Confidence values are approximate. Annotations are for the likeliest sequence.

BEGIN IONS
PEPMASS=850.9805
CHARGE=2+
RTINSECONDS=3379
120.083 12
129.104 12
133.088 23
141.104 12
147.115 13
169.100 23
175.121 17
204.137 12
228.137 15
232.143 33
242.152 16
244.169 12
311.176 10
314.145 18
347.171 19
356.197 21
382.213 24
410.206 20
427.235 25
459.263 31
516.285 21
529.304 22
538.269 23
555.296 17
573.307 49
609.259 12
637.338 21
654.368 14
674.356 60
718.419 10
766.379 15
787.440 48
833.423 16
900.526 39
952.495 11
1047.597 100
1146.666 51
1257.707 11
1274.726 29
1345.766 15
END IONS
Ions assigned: {"147.115": "y1 +K", "204.137": "y2 +G", "459.263": "y5 +PGT", "516.285": "y6 +G", "573.307": "y7 +G", "674.356": "y8 +T", "787.440": "y9 +L", "900.526": "y10 +L", "1047.597": "y11 +F", "1146.666": "y12 +V", "1274.726": "y13 +Q", "1345.766": "y14 +A", "242.152": "b3 +AGL", "356.197": "b4 +N", "427.235": "b5 +A", "555.296": "b6 +Q", "654.368": "b7 +V", "129.104": "y1-H2O", "1257.707": "y13-NH3", "410.206": "b5-NH3", "538.269": "b6-NH3", "637.338": "b7-NH3", "228.137": "internal LN", "120.083": "imm. F"}
Plausible peptides:
* AGLNAQVFLLTGGPGTGK | 99%
Modified residues: none
Error: +12.2 ppm
Explained intensity: 71%
Cleavages seen: 13 of 17
Measured neutral mass: 1699.946 Da
Residues the ladder does not order: A1-L3, P14-T16

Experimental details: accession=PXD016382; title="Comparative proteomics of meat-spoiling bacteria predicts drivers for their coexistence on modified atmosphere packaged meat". The sample: material: bacterial cells; medium: meat simulation medium; time: exponential growth phase. Digest: trypsin. The spectra come from Q Exactive HF-X, and fragmentation was by HCD.